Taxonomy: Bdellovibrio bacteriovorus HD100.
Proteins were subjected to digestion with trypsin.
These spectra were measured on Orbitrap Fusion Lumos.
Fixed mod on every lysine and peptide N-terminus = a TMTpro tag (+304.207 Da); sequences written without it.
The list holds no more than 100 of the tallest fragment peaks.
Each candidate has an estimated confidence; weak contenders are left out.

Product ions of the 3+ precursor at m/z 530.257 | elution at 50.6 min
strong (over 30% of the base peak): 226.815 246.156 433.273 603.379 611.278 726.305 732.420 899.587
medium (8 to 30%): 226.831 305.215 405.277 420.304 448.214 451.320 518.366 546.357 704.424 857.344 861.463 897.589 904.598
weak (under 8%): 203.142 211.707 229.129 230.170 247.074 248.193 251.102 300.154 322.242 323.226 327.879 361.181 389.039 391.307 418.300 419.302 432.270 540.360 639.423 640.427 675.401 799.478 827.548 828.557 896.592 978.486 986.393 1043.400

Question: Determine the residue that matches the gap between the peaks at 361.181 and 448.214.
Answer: It works out to 87.033, which fits serine (S) (residue mass 87.032).

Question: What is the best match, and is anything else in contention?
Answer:
1. QIGEMDYSDAR | near certain, 99%

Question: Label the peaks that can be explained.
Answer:
mz,ion
229.129,y(2)-17
246.156,y(2)
247.074,int. MD
251.102,int. YS
300.154,int. IGE
305.215,intact tag
361.181,y(3)
405.277,a(1)
433.273,b(1)
448.214,y(4)
518.366,a(2)
546.357,b(2)
603.379,b(3)
611.278,y(5)
704.424,a(4)
726.305,y(6)
732.420,b(4)
857.344,y(7)
978.486,b(6)
986.393,y(8)
1043.400,y(9)

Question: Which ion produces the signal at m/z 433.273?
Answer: mz=433.273; ion=b(1); description=the first residue (Q), charge 1+

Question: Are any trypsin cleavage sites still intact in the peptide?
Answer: No.

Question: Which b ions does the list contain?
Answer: b1, b2, b3, b4 and b6.